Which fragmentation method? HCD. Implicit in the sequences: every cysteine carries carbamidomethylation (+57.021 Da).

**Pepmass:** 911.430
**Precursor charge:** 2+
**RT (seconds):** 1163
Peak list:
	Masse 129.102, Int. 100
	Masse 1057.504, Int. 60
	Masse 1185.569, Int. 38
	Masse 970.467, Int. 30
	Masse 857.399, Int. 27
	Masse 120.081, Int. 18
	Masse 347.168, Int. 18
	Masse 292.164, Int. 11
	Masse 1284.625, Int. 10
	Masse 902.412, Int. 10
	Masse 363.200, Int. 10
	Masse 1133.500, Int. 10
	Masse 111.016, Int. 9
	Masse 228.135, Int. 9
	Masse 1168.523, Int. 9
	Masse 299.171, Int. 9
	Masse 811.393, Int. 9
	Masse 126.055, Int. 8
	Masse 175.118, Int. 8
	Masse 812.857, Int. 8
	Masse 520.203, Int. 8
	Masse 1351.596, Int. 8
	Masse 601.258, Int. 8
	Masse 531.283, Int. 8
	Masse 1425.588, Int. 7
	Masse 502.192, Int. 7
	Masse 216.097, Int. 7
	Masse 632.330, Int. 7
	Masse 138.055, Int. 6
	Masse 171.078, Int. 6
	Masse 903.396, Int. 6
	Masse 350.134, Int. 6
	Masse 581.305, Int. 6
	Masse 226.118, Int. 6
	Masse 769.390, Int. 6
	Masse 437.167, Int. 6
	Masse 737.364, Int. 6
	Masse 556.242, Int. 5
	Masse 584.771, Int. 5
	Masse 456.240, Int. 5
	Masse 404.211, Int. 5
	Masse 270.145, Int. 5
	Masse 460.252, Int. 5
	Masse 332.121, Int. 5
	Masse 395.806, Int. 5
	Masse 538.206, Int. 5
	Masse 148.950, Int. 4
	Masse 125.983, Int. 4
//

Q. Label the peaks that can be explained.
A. 120.081: imm. F | 175.118: y1 | 216.097: int(QS) | 228.135: int(VQ) | 332.121: b3-H2O | 347.168: y3 | 350.134: b3 | 437.167: b4 | 460.252: y4 | 520.203: b5-H2O | 531.283: y5 | 538.206: b5 | 584.771: y12-NH3++ | 632.330: y6 | 769.390: y7 | 902.412: precursor-H2O++ | 970.467: y10 | 1057.504: y11 | 1168.523: y12-NH3 | 1185.569: y12 | 1284.625: y13

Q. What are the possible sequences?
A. FSDSTVQSGGSHTALGDR [high]

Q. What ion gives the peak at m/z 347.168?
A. The peak at m/z 347.168 is y3: the last 3 residues (GDR), charge 1+.